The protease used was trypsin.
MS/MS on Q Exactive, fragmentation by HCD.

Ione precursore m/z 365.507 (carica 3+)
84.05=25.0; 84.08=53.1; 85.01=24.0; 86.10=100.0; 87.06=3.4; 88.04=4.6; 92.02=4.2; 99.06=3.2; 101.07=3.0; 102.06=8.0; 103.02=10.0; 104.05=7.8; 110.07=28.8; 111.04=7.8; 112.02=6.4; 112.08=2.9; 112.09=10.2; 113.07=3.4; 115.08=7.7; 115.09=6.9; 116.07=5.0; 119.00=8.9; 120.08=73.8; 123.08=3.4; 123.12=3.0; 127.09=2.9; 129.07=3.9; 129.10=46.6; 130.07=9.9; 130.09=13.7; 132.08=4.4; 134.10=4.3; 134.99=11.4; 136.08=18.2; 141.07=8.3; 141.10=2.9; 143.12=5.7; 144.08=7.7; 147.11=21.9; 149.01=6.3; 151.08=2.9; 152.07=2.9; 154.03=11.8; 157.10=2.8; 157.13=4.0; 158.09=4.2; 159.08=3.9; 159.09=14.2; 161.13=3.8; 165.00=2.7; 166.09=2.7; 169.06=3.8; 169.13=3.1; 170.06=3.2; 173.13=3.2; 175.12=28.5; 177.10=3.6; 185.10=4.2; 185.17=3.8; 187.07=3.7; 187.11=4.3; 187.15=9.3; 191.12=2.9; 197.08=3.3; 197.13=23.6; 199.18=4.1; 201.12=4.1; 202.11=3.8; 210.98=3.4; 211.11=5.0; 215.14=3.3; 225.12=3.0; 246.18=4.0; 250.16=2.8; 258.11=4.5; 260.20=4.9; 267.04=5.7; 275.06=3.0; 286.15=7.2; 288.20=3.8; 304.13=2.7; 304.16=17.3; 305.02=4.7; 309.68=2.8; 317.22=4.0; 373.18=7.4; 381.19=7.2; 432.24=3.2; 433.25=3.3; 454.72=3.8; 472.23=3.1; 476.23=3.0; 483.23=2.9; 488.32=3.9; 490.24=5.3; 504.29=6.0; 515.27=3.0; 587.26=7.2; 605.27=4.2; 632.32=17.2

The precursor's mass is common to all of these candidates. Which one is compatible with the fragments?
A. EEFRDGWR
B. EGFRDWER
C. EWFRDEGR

B, i.e. EGFRDWER. Per candidate, the matched b and y ions number 2 for A, 8 for B and 3 for C.

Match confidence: near certain, 99%
What each peak is: Imm-E-18 at 84.05, Imm-D at 88.04, a1 at 102.06, Imm-R-17 at 112.09, Imm-F at 120.08, y1-17 at 158.09, a2 at 159.08, Imm-W at 159.09, b2-18 at 169.06, y1 at 175.12, b2 at 187.07, y2-18 at 286.15, y2 at 304.16, y5^2 at 381.19, y6^2 at 454.72, b4-18 at 472.23, internal-GFRD at 476.23, y7^2 at 483.23, b4 at 490.24, b5-18 at 587.26, b5 at 605.27